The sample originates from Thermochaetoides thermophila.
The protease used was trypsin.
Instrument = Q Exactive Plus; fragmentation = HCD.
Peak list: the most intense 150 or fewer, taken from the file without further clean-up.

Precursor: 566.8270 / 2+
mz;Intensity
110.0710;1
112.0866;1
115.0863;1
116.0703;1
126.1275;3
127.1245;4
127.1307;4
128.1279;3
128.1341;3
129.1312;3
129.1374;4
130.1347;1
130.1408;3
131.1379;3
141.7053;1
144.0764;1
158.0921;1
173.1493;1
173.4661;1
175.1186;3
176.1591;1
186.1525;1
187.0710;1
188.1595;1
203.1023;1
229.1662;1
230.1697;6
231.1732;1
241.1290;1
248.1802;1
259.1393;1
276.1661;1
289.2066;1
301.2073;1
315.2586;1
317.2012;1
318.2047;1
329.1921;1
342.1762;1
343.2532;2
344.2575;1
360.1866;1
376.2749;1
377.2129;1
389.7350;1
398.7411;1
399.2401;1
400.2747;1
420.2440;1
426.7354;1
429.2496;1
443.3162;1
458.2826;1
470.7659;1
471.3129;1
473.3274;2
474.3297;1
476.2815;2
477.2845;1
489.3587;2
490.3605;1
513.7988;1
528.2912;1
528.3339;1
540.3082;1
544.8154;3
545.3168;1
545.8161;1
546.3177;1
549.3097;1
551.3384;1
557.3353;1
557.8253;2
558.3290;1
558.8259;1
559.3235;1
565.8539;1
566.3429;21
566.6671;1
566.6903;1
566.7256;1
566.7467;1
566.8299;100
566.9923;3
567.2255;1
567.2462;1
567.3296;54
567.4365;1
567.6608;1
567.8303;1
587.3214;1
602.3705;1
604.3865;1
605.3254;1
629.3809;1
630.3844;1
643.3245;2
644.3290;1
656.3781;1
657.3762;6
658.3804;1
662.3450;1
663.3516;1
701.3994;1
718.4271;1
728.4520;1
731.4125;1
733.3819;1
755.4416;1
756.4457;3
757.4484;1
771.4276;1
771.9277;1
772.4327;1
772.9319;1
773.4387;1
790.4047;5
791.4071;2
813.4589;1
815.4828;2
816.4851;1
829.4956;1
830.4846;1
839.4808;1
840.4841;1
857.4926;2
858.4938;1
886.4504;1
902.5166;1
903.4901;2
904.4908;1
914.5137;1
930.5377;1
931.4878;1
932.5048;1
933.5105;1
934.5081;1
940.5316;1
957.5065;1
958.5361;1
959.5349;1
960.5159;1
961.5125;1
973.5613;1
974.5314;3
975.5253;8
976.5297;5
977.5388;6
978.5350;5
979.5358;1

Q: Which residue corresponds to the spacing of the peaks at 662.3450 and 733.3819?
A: The residue mass of alanine (A) is 71.0371, which matches the gap of 71.0369.

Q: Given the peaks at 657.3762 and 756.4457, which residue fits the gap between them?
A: Here the gap is 99.0695, a match for valine (V) with its residue mass of 99.0684.

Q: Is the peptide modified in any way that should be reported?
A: Yes. Modification entry: a TMT 6/10/11-plex tag on the N-terminus.

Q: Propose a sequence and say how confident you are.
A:
1. [TMT6plex]-LGAGEVTTR 0.99

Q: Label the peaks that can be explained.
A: 112.0866 imm(R-NH3) | 126.1275 tag reporter | 127.1245 tag reporter | 127.1307 tag reporter | 128.1279 tag reporter | 128.1341 tag reporter | 129.1312 tag reporter | 129.1374 tag reporter | 130.1347 tag reporter | 130.1408 tag reporter | 131.1379 tag reporter | 158.0921 y1-NH3 | 175.1186 y1 | 230.1697 cleaved tag | 231.1732 cleaved tag+i | 259.1393 y2-NH3 | 276.1661 y2 | 315.2586 a1 | 343.2532 b1 | 344.2575 b1+i | 360.1866 y3-NH3 | 377.2129 y3 | 400.2747 b2 | 443.3162 a3 | 471.3129 b3 | 476.2815 y4 | 477.2845 y4+i | 528.3339 b4 | 557.8253 prec-H2O^2 | 558.3290 prec-H2O^2+i | 558.8259 prec-H2O^2+2i | 559.3235 prec-H2O^2+3i | 566.8299 prec^2 | 605.3254 y5 | 629.3809 a5 | 630.3844 a5+i | 657.3762 b5 | 658.3804 b5+i | 662.3450 y6 | 663.3516 y6+i | 728.4520 a6 | 733.3819 y7 | 756.4457 b6 | 757.4484 b6+i | 790.4047 y8 | 791.4071 y8+i | 829.4956 a7 | 839.4808 b7-H2O | 840.4841 b7-H2O+i | 857.4926 b7 | 858.4938 b7+i | 930.5377 a8 | 940.5316 b8-H2O | 958.5361 b8 | 959.5349 b8+i